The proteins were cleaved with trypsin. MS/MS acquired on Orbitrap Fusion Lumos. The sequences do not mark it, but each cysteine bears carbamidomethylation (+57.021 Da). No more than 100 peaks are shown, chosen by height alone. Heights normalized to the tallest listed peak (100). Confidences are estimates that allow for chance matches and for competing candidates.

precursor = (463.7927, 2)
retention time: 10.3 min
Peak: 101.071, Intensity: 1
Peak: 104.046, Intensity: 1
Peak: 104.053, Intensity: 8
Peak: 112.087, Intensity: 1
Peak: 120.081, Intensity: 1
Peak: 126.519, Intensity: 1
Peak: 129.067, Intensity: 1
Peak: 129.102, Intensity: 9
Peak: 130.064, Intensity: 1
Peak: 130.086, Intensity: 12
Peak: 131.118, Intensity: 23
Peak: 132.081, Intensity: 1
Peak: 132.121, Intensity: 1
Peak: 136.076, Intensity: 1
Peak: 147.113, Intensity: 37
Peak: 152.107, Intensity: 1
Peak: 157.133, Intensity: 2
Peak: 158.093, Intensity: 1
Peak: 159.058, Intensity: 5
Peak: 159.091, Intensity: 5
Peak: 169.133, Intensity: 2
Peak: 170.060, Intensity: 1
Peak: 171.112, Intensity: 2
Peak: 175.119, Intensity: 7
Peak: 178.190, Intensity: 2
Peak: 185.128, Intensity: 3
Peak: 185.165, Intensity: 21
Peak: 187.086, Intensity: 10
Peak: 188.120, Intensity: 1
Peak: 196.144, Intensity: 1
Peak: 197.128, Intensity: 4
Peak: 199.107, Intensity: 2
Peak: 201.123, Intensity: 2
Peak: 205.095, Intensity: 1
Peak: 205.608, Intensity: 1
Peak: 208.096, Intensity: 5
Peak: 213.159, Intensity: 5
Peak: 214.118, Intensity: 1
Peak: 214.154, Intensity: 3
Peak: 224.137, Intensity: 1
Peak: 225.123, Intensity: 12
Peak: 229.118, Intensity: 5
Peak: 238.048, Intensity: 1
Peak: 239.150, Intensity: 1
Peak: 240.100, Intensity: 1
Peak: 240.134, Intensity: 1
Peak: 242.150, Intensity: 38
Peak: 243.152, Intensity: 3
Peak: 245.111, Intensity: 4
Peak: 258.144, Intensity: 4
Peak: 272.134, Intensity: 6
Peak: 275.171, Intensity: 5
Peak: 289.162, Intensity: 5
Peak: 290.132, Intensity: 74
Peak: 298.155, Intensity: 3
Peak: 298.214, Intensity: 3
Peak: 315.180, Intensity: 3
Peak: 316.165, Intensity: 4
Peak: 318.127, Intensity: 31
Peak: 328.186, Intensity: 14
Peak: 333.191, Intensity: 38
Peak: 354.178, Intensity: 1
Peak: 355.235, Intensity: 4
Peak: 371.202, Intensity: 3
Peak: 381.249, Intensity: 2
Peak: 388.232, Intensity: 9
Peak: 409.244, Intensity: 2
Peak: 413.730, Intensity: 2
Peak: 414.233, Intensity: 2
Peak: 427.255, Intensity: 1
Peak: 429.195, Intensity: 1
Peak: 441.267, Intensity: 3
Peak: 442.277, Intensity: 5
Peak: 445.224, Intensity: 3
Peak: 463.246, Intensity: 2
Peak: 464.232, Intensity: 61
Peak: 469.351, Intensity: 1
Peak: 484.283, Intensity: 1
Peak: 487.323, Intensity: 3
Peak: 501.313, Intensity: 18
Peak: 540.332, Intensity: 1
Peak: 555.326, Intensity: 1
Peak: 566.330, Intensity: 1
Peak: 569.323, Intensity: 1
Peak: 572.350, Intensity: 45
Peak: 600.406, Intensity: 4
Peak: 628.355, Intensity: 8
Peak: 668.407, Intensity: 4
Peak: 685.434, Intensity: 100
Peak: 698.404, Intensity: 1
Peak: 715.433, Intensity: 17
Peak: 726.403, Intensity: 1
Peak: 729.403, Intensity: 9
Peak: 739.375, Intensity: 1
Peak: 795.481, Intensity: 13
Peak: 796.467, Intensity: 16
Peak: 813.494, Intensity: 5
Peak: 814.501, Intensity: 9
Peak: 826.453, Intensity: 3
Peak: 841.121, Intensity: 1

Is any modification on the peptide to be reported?
No, none to report.

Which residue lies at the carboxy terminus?
That is arginine (R).

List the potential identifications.
1) LQLALVNR (confident)

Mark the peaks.
685.434 is y6, 572.350 is y5, 242.150 is b2, 501.313 is y4, 796.467 is y7-NH3, 225.123 is b2-NH3, 388.232 is y3, 175.119 is y1, 272.134 is y2-NH3, 813.494 is y7, 289.162 is y2, 355.235 is b3, 668.407 is y6-NH3, 371.202 is y3-NH3, 298.214 is internal LAL, 214.154 is a2, 243.152 is b2 M+1, 409.244 is b4-NH3, 555.326 is y5-NH3, 484.283 is y4-NH3, 224.137 is b2-H2O, 158.093 is y1-NH3, 101.071 is Imm-Q, 112.087 is Imm-R-NH3

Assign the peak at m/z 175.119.
The ion at m/z 175.119 is y1, corresponding to the last residue (R), charge 1+.